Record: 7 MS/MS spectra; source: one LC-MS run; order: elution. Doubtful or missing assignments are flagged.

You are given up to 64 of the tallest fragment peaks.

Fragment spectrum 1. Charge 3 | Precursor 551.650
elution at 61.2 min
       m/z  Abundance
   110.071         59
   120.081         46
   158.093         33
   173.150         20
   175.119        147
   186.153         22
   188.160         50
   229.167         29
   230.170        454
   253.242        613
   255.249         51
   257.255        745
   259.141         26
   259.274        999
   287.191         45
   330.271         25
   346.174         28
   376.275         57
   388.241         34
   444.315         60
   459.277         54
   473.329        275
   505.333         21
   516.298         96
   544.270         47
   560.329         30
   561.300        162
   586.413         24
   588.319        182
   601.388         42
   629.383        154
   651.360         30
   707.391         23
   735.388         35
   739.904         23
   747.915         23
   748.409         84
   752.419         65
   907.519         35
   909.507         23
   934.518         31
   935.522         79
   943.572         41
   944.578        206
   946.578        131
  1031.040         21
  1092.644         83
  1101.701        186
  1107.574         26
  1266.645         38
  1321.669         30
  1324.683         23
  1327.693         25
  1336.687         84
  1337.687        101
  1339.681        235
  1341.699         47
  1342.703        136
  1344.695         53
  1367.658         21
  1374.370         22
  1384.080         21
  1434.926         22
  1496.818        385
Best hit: [TMT6plex]-GTAEFK[TMT6plex]PTSTR (90%)
Formula: C67[13C]8H123N17[15N]2O22
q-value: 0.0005
Protein match: protein-lysine 6-oxidase (MGAL_10B037768, A0A8B6BYT0)
Measured neutral mass: 1651.928 Da
Interpreted peaks: {"cleaved tag": 230.170, "b4": 588.319, "y5": 561.300, "y1": 175.119, "b6": 1092.644, "b3": 459.277, "y5-NH3": 544.270, "imm F": 120.081, "b1": 287.191, "b5": 735.388, "b2": 388.241, "y1-NH3": 158.093, "y3-NH3": 346.174, "y2-NH3": 259.141, "a5": 707.391}

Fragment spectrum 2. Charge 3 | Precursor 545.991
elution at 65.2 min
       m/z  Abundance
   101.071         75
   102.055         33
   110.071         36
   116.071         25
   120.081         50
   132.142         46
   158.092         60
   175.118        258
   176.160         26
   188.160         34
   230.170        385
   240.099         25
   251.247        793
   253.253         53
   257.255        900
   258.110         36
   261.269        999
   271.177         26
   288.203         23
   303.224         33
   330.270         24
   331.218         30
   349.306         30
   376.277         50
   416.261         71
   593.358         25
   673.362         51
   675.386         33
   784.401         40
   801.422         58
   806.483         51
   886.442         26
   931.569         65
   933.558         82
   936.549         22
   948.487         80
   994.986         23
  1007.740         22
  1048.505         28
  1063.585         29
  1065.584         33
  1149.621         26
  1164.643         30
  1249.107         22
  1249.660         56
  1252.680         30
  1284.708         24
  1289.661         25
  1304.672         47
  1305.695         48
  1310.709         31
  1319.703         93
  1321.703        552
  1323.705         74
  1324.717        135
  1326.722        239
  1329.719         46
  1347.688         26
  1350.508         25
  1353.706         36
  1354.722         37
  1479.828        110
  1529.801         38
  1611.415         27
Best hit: [TMT6plex]-TK[TMT6plex]FQQEQLR (90%)
Formula: C67[13C]8H124N18[15N]2O20
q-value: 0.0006
Protein match: RIB43A-like with coiled-coils protein 2 (MGAL_10B031858, A0A8B6FBZ7)
Measured neutral mass: 1634.951 Da
Interpreted peaks: {"cleaved tag": 230.170, "y1": 175.118, "y7": 948.487, "imm Q": 101.071, "y3": 416.261, "y1-NH3": 158.092, "y6": 801.422, "y5": 673.362, "imm F": 120.081, "y6-NH3": 784.401, "a1": 303.224, "imm E": 102.055, "b1": 331.218, "y2-NH3": 271.177, "y2": 288.203}

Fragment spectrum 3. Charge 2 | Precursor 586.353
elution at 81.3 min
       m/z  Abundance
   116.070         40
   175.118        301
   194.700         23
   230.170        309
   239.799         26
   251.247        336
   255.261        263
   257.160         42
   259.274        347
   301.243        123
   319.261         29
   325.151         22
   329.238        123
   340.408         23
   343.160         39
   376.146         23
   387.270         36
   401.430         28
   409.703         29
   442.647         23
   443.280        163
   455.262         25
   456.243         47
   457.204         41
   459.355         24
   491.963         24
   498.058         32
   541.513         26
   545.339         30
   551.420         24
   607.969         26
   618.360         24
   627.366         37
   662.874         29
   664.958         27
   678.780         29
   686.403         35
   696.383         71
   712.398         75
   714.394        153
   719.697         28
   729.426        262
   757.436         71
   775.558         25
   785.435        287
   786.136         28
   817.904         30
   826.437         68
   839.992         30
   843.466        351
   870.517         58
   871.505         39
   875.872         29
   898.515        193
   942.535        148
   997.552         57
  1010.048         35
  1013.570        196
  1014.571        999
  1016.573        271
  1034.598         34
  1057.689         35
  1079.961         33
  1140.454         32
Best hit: [TMT6plex]-VNPSSALVR (99%)
Formula: C48[13C]4H91N14[15N]O15
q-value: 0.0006
Protein match: Tektin (MGAL_10B026084, A0A8B6GHQ1)
Measured neutral mass: 1170.691 Da
Interpreted peaks: {"y8": 843.466, "cleaved tag": 230.170, "y1": 175.118, "b6": 785.435, "y7": 729.426, "b7": 898.515, "b2": 443.280, "b5": 714.394, "a1": 301.243, "b1": 329.238, "y7-NH3": 712.398, "a6": 757.436, "b5-H2O": 696.383, "y8-NH3": 826.437, "a7": 870.517, "int. PSSAL": 456.243, "y2-NH3": 257.160, "int. PSSA": 343.160, "b4": 627.366, "y3": 387.270, "a5": 686.403, "y5": 545.339}

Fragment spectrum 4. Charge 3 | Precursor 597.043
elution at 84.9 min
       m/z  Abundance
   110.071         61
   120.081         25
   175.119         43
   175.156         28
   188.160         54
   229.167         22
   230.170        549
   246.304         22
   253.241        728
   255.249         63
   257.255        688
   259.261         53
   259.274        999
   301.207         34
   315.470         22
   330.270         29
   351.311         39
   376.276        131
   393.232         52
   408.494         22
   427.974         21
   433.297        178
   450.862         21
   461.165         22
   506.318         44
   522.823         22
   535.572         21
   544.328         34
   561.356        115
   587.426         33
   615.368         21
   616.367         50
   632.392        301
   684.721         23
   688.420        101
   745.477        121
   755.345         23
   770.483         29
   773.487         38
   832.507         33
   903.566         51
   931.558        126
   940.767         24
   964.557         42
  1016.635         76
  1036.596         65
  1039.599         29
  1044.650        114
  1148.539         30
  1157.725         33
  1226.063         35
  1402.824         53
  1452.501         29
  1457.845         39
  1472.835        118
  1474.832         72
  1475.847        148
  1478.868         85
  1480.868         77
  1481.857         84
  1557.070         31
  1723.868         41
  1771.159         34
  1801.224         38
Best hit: [TMT6plex]-K[TMT6plex]ADGTLLAQGK[TMT6plex] (99%)
Formula: C71[13C]12H144N17[15N]3O22
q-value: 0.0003
Protein match: Acyl-coenzyme A thioesterase 13 (MGAL_10B034300, A0A8B6CUH0)
Measured neutral mass: 1788.107 Da
Interpreted peaks: {"cleaved tag": 230.170, "y4": 632.392, "y2": 433.297, "y1": 376.276, "b5": 931.558, "y5": 745.477, "y3": 561.356, "b6": 1044.650, "y8": 1016.635, "a5": 903.566, "b3": 773.487, "y3-NH3": 544.328, "b1": 587.426, "b7": 1157.725, "b6(2+)": 522.823, "y4-NH3": 615.368}

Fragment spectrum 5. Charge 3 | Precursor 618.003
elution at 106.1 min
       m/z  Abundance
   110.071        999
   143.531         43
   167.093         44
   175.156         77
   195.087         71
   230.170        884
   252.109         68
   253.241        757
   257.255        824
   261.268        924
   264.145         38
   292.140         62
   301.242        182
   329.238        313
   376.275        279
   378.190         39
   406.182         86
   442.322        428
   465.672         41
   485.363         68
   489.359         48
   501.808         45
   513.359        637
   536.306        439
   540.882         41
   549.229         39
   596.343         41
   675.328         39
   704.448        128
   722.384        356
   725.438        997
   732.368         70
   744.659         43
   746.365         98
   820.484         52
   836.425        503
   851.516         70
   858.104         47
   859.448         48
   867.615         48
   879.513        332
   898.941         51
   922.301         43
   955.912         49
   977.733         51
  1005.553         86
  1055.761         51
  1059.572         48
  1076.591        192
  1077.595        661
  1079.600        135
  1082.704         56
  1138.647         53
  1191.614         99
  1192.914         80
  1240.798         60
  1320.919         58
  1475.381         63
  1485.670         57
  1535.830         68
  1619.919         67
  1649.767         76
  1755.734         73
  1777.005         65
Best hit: [TMT6plex]-VLAPDPGHNWC[Carbamidomethyl]K[TMT6plex] (99%)
Formula: C78[13C]8H132N20[15N]2O21S
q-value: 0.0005
Protein match: Uncharacterized protein (MGAL_10B078061, A0A8B6E9B8)
Measured neutral mass: 1850.987 Da
Interpreted peaks: {"imm H": 110.071, "b5": 725.438, "cleaved tag": 230.170, "b3": 513.359, "y4": 836.425, "y2": 536.306, "b2": 442.322, "y3": 722.384, "b7": 879.513, "b1": 329.238, "y1": 376.275, "a1": 301.242, "int. PGHN": 406.182, "int. GH": 195.087, "a7": 851.516, "int. HN": 252.109, "a3": 485.363, "int. PGH": 292.140, "int. GH-CO": 167.093}

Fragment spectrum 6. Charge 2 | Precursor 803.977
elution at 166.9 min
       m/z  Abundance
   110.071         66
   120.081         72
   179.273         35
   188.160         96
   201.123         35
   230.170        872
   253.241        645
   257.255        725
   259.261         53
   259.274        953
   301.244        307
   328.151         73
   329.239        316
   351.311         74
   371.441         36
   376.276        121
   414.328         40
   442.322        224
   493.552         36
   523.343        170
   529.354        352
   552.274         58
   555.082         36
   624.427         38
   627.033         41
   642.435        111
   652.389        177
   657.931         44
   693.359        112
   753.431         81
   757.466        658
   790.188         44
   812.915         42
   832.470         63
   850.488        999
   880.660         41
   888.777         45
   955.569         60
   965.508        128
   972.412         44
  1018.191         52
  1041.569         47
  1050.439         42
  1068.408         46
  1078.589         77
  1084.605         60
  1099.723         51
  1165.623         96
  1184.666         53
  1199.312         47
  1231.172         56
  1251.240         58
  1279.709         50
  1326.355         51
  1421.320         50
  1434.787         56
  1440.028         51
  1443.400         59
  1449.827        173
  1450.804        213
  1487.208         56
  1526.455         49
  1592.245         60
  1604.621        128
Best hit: [TMT6plex]-VLSIDPTEFK[TMT6plex] (99%)
Formula: C69[13C]8H125N13[15N]2O21
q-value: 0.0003
Protein match: Coatomer subunit alpha (MGAL_10B085042, A0A8B6EAM9)
Measured neutral mass: 1605.939 Da
Interpreted peaks: {"y5": 850.488, "cleaved tag": 230.170, "b5": 757.466, "b3": 529.354, "b1": 329.239, "a1": 301.244, "b2": 442.322, "y3": 652.389, "y2": 523.343, "y6": 965.508, "y1": 376.276, "b4": 642.435, "y8": 1165.623, "y4": 753.431, "y7": 1078.589, "int. PTE": 328.151, "imm F": 120.081, "y5-H2O": 832.470, "b8": 1084.605, "b7": 955.569, "a2": 414.328, "b4-H2O": 624.427, "int. LS": 201.123}

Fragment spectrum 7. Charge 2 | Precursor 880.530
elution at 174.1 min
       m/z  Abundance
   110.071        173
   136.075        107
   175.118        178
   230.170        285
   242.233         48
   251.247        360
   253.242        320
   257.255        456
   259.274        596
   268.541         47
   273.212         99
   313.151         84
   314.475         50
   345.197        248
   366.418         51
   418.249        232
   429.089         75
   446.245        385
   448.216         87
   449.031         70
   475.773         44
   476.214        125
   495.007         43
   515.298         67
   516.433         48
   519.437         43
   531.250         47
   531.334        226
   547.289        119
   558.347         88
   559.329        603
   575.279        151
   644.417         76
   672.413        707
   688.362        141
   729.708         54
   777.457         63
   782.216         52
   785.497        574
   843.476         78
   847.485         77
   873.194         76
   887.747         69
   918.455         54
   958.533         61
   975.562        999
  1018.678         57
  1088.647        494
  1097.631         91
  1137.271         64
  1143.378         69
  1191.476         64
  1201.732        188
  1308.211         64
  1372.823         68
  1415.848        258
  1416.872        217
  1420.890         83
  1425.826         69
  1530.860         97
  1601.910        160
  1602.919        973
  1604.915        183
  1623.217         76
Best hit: [TMT6plex]-DTIIIPTGGYVIIR (75%) or [TMT6plex]-DTIILPTGGYVIIR (25%)
Mass alone cannot separate the I and L versions.
Measured neutral mass: 1759.045 Da
Interpreted peaks, taking the likeliest candidate: {"y9": 975.562, "b4": 672.413, "b3": 559.329, "b5": 785.497, "y10": 1088.647, "b2": 446.245, "cleaved tag": 230.170, "b1": 345.197, "a2": 418.249, "a3": 531.334, "y11": 1201.732, "y1": 175.118, "int. PTGGYV": 575.279, "int. PTGGY": 476.214, "imm Y": 136.075, "b9": 1097.631, "int. PTGG": 313.151, "a4": 644.417, "y7": 777.457, "y9-NH3": 958.533}

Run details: Organism of origin: Mytilus galloprovincialis. Mediterranean mussels were exposed for 7 and 28 days to seawater (control), an acetone solvent control, or 10 µg/L of the flame retardant TDCPP, and their gill proteomes were compared. Gill protein pools from the six treatments were labelled with TMT 6-plex, with one pool per treatment in each of three multiplexed experiments. Each experiment was split into eight high-pH reversed-phase fractions. Recorded for this sample: run type: fraction series; material: gills; mixed conditions: control, solvent control (acetone) and TDCPP 10 µg/L at 7 and 28 days; extract: high pH reversed-phase peptide fraction; fraction: fraction 6. The digest was prepared with trypsin. Analysis was carried out on LTQ Orbitrap Elite.